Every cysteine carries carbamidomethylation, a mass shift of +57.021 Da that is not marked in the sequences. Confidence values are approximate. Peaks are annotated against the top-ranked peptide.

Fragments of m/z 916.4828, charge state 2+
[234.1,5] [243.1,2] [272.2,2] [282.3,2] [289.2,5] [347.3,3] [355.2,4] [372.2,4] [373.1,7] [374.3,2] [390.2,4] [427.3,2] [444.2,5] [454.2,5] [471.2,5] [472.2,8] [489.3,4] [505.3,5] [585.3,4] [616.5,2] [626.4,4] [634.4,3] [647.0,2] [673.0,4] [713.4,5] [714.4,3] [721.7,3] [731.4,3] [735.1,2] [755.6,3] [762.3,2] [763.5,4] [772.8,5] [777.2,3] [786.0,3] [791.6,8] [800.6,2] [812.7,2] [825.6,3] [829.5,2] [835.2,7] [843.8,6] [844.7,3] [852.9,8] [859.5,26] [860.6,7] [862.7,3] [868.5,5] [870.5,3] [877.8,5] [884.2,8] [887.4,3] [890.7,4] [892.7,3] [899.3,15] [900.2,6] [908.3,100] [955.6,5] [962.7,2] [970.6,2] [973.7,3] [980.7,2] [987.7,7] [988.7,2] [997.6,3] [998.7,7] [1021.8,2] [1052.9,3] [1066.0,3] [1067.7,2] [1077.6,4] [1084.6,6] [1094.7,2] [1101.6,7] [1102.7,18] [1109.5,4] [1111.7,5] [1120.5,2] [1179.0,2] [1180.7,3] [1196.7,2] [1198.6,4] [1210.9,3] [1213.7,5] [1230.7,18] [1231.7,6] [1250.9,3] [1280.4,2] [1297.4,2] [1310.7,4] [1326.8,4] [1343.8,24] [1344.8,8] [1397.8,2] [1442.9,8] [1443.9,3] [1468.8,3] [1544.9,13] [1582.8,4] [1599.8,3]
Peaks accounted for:
m/z 234.1: y2
m/z 347.3: y3
m/z 505.3: y5
m/z 634.4: y6
m/z 859.5: y8
m/z 987.7: y9
m/z 1101.6: y10
m/z 1230.7: y11
m/z 1343.8: y12
m/z 1442.9: y13
m/z 289.2: b2
m/z 390.2: b3
m/z 489.3: b4
m/z 731.4: b6
m/z 1198.6: b10
m/z 970.6: y9-NH3
m/z 1084.6: y10-NH3
m/z 1213.7: y11-NH3
m/z 1326.8: y12-NH3
m/z 272.2: b2-NH3
m/z 372.2: b3-H2O
m/z 373.1: b3-NH3
m/z 471.2: b4-H2O
m/z 472.2: b4-NH3
m/z 585.3: b5-NH3
m/z 713.4: b6-H2O
m/z 1180.7: b10-H2O
m/z 1310.7: b11-NH3
m/z 1397.8: b12-NH3
m/z 908.3: precursor-NH3²⁺
m/z 374.3: b3-NH3 isotope
m/z 860.6: y8 isotope
m/z 988.7: y9 isotope
m/z 1231.7: y11 isotope
m/z 1344.8: y12 isotope
m/z 1443.9: y13 isotope
Best hit: QCTVLENKPKESALSK
Assignment confidence: near certain, 99%
Close rivals: n/a
Chemical formula: C77H134N22O27S | Error: +0.1 ppm | Bond coverage: 11 of 15 | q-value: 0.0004 | Protein: Protein phosphatase 1 regulatory subunit 1B (PPP1R1B, A0A6J0U2M2) | Species: Pogona vitticeps | Precursor neutral mass: 1830.951 Da | Order taken from the database: Q1-C2, P9-K10, S12-A13, S15-K16

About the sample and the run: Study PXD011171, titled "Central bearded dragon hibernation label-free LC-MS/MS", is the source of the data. organism=Pogona vitticeps. Proteins were digested with trypsin. MS used: Orbitrap Fusion Lumos. Low-resolution MS/MS; allow 0.5 m/z on fragment masses.